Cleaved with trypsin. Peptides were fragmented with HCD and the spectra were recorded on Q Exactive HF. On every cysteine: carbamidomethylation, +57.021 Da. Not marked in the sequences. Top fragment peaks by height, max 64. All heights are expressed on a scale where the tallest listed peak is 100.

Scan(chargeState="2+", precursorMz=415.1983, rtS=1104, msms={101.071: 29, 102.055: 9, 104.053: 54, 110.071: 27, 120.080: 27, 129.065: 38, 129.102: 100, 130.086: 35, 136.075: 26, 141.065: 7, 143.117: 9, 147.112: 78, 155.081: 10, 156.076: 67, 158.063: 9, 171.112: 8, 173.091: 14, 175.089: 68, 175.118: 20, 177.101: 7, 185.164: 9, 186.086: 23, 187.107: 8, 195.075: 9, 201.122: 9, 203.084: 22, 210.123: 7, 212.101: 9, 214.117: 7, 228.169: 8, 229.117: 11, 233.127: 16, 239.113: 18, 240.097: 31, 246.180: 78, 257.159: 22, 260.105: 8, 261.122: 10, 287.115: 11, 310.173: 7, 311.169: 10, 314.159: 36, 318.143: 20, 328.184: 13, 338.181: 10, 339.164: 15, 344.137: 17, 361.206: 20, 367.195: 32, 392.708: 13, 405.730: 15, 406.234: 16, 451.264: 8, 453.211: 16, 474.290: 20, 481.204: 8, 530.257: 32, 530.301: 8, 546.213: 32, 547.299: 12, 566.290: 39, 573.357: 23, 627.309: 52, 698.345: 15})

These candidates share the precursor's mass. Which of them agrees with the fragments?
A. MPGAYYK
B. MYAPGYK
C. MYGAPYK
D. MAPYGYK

MAPYGYK, listed as D. A count of matched b and y ions gives 3 for A, 4 for B, 3 for C and 8 for D.

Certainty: very strong
Peak annotations: {"104.053": "immonium M", "129.102": "y1-H2O", "130.086": "y1-NH3", "136.075": "immonium Y", "147.112": "y1", "175.089": "a2", "203.084": "b2", "310.173": "y2", "314.159": "y5²⁺", "318.143": "PYG internal", "367.195": "y3", "481.204": "PYGY internal", "530.257": "y4", "627.309": "y5", "698.345": "y6"}